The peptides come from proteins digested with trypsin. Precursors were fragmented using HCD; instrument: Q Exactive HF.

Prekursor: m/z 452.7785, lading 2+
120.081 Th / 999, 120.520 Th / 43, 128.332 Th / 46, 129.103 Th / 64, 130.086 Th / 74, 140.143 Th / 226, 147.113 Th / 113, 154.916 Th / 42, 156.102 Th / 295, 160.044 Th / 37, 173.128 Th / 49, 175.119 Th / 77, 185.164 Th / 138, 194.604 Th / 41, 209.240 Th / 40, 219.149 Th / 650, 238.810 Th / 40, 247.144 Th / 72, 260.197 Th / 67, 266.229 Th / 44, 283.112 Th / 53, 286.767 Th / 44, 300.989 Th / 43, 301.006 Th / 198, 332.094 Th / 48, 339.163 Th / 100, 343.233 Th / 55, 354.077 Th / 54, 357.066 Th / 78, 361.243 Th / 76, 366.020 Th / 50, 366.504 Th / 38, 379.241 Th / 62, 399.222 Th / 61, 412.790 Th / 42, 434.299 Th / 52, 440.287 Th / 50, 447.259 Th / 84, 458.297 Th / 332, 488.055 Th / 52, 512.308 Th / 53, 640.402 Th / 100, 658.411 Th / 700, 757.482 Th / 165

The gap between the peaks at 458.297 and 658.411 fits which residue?
A gap of 200.114 fits lysine (K) with lactylation, residue mass 200.116.

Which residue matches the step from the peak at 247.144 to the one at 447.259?
The observed gap, 200.115, agrees with the residue mass of lysine (K) with lactylation, 200.116.

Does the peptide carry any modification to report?
Yes. To be listed: lactylation on K3.

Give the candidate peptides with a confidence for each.
1. FVK[+72.0211]PTLK 0.90

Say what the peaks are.
F immonium at 120.081 | y1-H2O at 129.103 | y1-NH3 at 130.086 | y1 at 147.113 | a2 at 219.149 | b2 at 247.144 | y2 at 260.197 | y3-H2O at 343.233 | y3 at 361.243 | y6^2 at 379.241 | int(K[+72.0211]PT) at 399.222 | y4-H2O at 440.287 | b3 at 447.259 | y4 at 458.297 | int(K[+72.0211]PTL) at 512.308 | y5-H2O at 640.402 | y5 at 658.411 | y6 at 757.482

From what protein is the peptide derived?
Troponin I (KUF71_013244, A0AAE1HP66, Frankliniella fusca), residues 171 to 177 (not unique: other genes encoding it, 1).

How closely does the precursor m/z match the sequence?
-0.6 ppm, based on a calculated m/z of 452.7788.

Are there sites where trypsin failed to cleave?
No.

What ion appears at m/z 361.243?
Ion: y3. m/z: 361.243. Corresponds to the last 3 residues (TLK), charge 1+.